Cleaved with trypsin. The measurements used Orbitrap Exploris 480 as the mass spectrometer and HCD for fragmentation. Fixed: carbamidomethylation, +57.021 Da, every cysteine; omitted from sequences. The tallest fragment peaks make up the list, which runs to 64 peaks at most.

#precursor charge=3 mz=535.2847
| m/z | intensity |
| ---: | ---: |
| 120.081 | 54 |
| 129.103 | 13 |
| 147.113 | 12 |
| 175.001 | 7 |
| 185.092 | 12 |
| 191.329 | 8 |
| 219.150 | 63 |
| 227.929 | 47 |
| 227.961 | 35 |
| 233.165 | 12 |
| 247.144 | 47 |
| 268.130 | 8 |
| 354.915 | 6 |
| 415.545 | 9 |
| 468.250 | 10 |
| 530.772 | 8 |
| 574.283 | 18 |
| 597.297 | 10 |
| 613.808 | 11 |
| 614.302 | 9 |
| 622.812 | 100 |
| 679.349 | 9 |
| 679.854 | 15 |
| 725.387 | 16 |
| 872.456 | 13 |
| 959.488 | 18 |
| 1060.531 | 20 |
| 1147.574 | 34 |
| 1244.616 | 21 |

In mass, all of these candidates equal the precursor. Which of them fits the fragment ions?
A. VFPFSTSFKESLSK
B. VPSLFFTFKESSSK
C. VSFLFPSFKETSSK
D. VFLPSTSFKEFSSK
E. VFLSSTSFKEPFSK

Answer D: VFLPSTSFKEFSSK.

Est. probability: 99%
Fragment matches: 147.113 = y1, 468.250 = y4, 597.297 = y5, 725.387 = y6, 872.456 = y7, 959.488 = y8, 1060.531 = y9, 530.772 = y9 2+, 1147.574 = y10, 574.283 = y10 2+, 1244.616 = y11, 622.812 = y11 2+, 415.545 = y11 3+, 679.349 = y12 2+, 247.144 = b2, 129.103 = y1-H2O, 613.808 = y11-H2O 2+, 614.302 = y11-NH3 2+, 219.150 = a2, 185.092 = internal PS, 120.081 = immonium F, 679.854 = y12 2+ isotope